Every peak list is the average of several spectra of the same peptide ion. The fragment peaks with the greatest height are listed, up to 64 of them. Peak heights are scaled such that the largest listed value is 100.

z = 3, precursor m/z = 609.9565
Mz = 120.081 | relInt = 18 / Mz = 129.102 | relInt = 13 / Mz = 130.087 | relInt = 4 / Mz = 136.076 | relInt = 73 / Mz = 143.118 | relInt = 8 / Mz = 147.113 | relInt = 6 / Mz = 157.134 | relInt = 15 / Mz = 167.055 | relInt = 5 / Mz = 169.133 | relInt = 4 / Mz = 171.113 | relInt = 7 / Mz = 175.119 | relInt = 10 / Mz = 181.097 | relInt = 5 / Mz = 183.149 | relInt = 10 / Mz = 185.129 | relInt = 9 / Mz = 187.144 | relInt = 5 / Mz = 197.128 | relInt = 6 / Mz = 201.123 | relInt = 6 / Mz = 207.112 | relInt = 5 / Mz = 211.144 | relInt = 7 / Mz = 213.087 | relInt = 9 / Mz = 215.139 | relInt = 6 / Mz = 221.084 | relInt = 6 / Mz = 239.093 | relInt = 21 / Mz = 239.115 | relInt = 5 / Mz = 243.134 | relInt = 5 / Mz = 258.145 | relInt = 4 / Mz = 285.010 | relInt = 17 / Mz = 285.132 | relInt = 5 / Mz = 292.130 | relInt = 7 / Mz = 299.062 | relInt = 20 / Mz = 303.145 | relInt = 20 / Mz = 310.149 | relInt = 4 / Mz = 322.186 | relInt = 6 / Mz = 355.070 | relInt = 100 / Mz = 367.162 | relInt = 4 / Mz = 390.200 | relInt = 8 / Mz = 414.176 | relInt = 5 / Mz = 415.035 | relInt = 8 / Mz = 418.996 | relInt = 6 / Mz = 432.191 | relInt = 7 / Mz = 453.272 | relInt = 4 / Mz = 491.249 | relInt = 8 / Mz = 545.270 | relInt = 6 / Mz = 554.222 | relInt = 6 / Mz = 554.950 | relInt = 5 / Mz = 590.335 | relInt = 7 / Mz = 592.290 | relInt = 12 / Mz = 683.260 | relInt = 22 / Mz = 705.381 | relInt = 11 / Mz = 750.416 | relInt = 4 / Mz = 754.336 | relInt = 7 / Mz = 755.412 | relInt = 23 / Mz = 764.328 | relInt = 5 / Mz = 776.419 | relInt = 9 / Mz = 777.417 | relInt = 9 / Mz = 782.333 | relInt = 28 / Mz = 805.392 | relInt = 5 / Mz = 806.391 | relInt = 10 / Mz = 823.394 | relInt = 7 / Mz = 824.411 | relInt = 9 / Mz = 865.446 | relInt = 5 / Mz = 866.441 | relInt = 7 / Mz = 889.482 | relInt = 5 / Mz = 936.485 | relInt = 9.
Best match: THAEDEVYQPLLEHF - confident
Modified residues: none
Calculated mass: 1826.8475 Da
Intensity explained: 37%
Peak assignments:
Mz = 120.081 | relInt = 18 | ion = Imm-F / Mz = 129.102 | relInt = 13 | ion = ? / Mz = 130.087 | relInt = 4 | ion = ? / Mz = 136.076 | relInt = 73 | ion = Imm-Y / Mz = 143.118 | relInt = 8 | ion = ? / Mz = 147.113 | relInt = 6 | ion = ? / Mz = 157.134 | relInt = 15 | ion = ? / Mz = 167.055 | relInt = 5 | ion = ? / Mz = 169.133 | relInt = 4 | ion = ? / Mz = 171.113 | relInt = 7 | ion = ? / Mz = 175.119 | relInt = 10 | ion = ? / Mz = 181.097 | relInt = 5 | ion = ? / Mz = 183.149 | relInt = 10 | ion = ? / Mz = 185.129 | relInt = 9 | ion = ? / Mz = 187.144 | relInt = 5 | ion = ? / Mz = 197.128 | relInt = 6 | ion = ? / Mz = 201.123 | relInt = 6 | ion = ? / Mz = 207.112 | relInt = 5 | ion = ? / Mz = 211.144 | relInt = 7 | ion = ? / Mz = 213.087 | relInt = 9 | ion = ? / Mz = 215.139 | relInt = 6 | ion = ? / Mz = 221.084 | relInt = 6 | ion = ? / Mz = 239.093 | relInt = 21 | ion = ? / Mz = 239.115 | relInt = 5 | ion = b2 / Mz = 243.134 | relInt = 5 | ion = ? / Mz = 258.145 | relInt = 4 | ion = ? / Mz = 285.010 | relInt = 17 | ion = ? / Mz = 285.132 | relInt = 5 | ion = y2-H2O / Mz = 292.130 | relInt = 7 | ion = ? / Mz = 299.062 | relInt = 20 | ion = ? / Mz = 303.145 | relInt = 20 | ion = y2 / Mz = 310.149 | relInt = 4 | ion = b3 / Mz = 322.186 | relInt = 6 | ion = ? / Mz = 355.070 | relInt = 100 | ion = ? / Mz = 367.162 | relInt = 4 | ion = ? / Mz = 390.200 | relInt = 8 | ion = ? / Mz = 414.176 | relInt = 5 | ion = y3-H2O / Mz = 415.035 | relInt = 8 | ion = ? / Mz = 418.996 | relInt = 6 | ion = ? / Mz = 432.191 | relInt = 7 | ion = y3 / Mz = 453.272 | relInt = 4 | ion = int PLLE / Mz = 491.249 | relInt = 8 | ion = ? / Mz = 545.270 | relInt = 6 | ion = y4 / Mz = 554.222 | relInt = 6 | ion = b5 / Mz = 554.950 | relInt = 5 | ion = ? / Mz = 590.335 | relInt = 7 | ion = int PLLEH / Mz = 592.290 | relInt = 12 | ion = ? / Mz = 683.260 | relInt = 22 | ion = b6 / Mz = 705.381 | relInt = 11 | ion = ? / Mz = 750.416 | relInt = 4 | ion = ? / Mz = 754.336 | relInt = 7 | ion = a7 / Mz = 755.412 | relInt = 23 | ion = y6 / Mz = 764.328 | relInt = 5 | ion = b7-H2O / Mz = 776.419 | relInt = 9 | ion = ? / Mz = 777.417 | relInt = 9 | ion = ? / Mz = 782.333 | relInt = 28 | ion = b7 / Mz = 805.392 | relInt = 5 | ion = ? / Mz = 806.391 | relInt = 10 | ion = ? / Mz = 823.394 | relInt = 7 | ion = b14-NH3²⁺ / Mz = 824.411 | relInt = 9 | ion = ? / Mz = 865.446 | relInt = 5 | ion = y7-H2O / Mz = 866.441 | relInt = 7 | ion = y7-NH3 / Mz = 889.482 | relInt = 5 | ion = ? / Mz = 936.485 | relInt = 9 | ion = ?.

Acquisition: Taxon: Escherichia coli. Ions fragmented via HCD.